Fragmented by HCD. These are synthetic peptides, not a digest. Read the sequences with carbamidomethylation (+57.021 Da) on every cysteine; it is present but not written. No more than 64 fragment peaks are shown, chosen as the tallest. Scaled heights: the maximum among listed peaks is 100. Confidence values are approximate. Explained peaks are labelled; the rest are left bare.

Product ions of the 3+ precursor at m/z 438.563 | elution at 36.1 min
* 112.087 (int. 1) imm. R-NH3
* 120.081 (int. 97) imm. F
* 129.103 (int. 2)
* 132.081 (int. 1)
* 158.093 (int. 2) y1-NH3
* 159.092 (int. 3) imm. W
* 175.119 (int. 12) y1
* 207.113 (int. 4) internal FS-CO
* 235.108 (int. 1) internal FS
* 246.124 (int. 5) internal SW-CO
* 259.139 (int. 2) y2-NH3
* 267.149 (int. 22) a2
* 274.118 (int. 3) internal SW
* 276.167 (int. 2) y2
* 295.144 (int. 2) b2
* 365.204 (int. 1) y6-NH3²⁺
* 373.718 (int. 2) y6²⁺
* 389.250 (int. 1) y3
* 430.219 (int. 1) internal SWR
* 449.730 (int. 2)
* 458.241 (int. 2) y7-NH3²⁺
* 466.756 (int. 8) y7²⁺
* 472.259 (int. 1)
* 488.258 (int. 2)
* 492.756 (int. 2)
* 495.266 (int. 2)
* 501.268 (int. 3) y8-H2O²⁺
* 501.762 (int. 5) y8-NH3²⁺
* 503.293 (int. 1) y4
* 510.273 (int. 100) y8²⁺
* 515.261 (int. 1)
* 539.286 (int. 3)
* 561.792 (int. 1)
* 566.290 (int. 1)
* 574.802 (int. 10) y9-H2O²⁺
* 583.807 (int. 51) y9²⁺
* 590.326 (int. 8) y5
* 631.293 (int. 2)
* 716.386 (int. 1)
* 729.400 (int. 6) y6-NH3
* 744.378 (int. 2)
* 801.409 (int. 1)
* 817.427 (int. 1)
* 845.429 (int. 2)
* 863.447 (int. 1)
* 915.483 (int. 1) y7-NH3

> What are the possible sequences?
FFSWRSNLTR, probability 99%

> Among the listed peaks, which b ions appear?
b2.

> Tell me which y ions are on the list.
y1, y2, y3, y4, y5, y6, y7, y8 and y9.